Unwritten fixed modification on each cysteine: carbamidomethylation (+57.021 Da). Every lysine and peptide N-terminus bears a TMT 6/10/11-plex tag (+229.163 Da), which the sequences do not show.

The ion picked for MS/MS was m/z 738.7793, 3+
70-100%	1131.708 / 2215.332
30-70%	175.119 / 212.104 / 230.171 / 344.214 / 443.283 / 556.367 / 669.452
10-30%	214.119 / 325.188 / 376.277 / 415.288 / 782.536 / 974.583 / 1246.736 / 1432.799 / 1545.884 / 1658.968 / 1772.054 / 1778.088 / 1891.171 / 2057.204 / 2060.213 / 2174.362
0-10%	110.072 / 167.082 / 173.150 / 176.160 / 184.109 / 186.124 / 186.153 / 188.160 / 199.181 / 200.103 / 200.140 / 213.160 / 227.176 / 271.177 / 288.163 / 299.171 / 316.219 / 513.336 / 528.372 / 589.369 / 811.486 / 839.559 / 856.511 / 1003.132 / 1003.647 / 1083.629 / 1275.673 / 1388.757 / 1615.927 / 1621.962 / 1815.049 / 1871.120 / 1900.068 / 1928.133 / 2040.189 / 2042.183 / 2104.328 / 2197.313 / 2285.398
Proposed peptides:
  NVLLLGEDGAGKTSLIR: 99%
Modified residues: only the fixed ones
Theoretical neutral mass: 2213.3149 Da
Error: +0.5 ppm
Explained intensity: 53%
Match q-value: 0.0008
From protein: Cytoplasmic dynein 1 light intermediate chain 1 (DYNC1LI1, Q9Y6G9)
Position in protein: 69-85
Protein's organism: Homo sapiens
Matched peaks:
175.12,y1
589.37,y5
1003.65,y7
1131.71,y9
1246.74,y10
1432.80,y12
1545.88,y13
1658.97,y14
1772.05,y15
1871.12,y16
344.21,b1
443.28,b2
556.37,b3
669.45,b4
782.54,b5
839.56,b6
1083.63,b8
271.18,y2-NH3
316.22,a1
415.29,a2
528.37,a3
199.18,LL-CO internal
213.16,VL internal
227.18,LL internal
230.17,cleaved tag

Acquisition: The sample derives from Homo sapiens. Recorded for this sample: strain: iPSC line with NKX2-1 GFP and SFTPC tdTomato reporters; material: iPSC-derived alveolar epithelial type 2 cells; genotype: doxycycline-inducible KRAS G12D in AAVS1; extract: whole proteome; tmt mix: doxycycline vs vehicle. The enzyme used for digestion was trypsin. Tandem mass spectra were obtained on Q Exactive HF-X. These are deconvoluted peaks, so an ion of higher charge, the precursor included, can appear at its 1+ m/z.